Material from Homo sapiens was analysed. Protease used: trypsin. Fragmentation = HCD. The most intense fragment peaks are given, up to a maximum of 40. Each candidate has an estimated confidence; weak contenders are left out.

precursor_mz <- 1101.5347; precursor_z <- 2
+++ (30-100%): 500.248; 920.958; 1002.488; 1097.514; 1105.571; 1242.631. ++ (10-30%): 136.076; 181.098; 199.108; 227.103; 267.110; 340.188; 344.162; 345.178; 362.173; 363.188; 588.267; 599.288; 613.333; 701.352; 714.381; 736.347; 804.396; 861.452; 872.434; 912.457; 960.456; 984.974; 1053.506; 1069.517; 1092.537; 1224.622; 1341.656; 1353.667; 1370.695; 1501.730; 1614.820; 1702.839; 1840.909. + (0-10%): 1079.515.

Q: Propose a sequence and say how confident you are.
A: PTYPELMQHPFFTLHESK
Confidence: 99%
Other contenders: none found

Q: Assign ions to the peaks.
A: 363.188: y3 | 500.248: y4 | 613.333: y5 | 714.381: y6 | 861.452: y7 | 1105.571: y9 | 1242.631: y10 | 1370.695: y11 | 1501.730: y12 | 1614.820: y13 | 872.434: y14^2 | 1840.909: y15 | 920.958: y15^2 | 1002.488: y16^2 | 199.108: b2 | 362.173: b3 | 588.267: b5 | 701.352: b6 | 960.456: b8 | 1097.514: b9 | 1702.839: b14 | 984.974: b16^2 | 345.178: y3-18 | 1224.622: y10-18 | 1353.667: y11-17 | 181.098: b2-18 | 344.162: b3-18 | 736.347: b12-17^2 | 1069.517: a9 | 1092.537: prec-18^2 | 227.103: PE internal | 267.110: HE internal | 340.188: PEL internal | 599.288: PELMQ internal | 136.076: imm Y

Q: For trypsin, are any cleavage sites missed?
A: There are none.